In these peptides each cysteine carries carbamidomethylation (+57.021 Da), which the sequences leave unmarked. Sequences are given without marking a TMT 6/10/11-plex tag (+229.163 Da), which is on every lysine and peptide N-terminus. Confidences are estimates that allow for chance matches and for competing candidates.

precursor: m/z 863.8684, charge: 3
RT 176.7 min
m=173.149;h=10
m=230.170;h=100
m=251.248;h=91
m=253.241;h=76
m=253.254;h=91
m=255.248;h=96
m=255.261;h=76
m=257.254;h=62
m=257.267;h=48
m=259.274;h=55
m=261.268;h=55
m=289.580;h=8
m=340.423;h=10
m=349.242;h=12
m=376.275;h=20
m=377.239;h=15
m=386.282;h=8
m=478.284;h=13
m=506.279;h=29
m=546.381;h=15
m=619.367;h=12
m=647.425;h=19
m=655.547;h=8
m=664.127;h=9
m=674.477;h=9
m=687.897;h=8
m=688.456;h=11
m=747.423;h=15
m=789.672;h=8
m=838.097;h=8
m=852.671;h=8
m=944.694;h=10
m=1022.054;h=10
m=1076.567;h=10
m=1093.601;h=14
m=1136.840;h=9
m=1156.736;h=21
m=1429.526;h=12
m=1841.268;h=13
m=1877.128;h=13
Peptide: FEIQDTLKPISIVTGLK
Probability correct: 99%
Monoisotopic mass: 2588.5762 Da
Explained intensity: 25%
Cleavages seen: 9 of 16
Source protein: Uncharacterized protein (MGAL_10B007857, A0A8B6DKJ4)
Location: 277-293
Order not fixed by the main ion series: D5-L7, P9-V13, G15-L16
What each peak is: 230.170 -> intact tag; 349.242 -> a1; 376.275 -> y1; 377.239 -> b1; 478.284 -> a2; 506.279 -> b2; 546.381 -> y3; 619.367 -> b3; 647.425 -> y4; 747.423 -> b4; 1076.567 -> b7; 1156.736 -> y9

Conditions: In terms of species, the sample is from Mytilus galloprovincialis. The study tests how two cryoprotectants, dimethyl sulfoxide and ethylene glycol, affect Mediterranean mussel oocytes, either alone with flash freezing or followed by monitored slow freezing, against seawater controls. Oocytes from four females were split into five treatments. The 20 samples were TMT-labelled and pooled, so each run holds a mix of conditions. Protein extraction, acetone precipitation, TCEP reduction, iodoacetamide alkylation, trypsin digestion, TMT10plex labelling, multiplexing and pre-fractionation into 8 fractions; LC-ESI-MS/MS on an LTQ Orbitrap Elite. The sample: material: oocytes; multiplexed conditions: seawater control, DMSO 1.5 M, ethylene glycol 1.5 M, each cryoprotectant with flash freezing or monitored slow freezing; fraction: 7. The protease used was trypsin. For these measurements the instrument was LTQ Orbitrap Elite.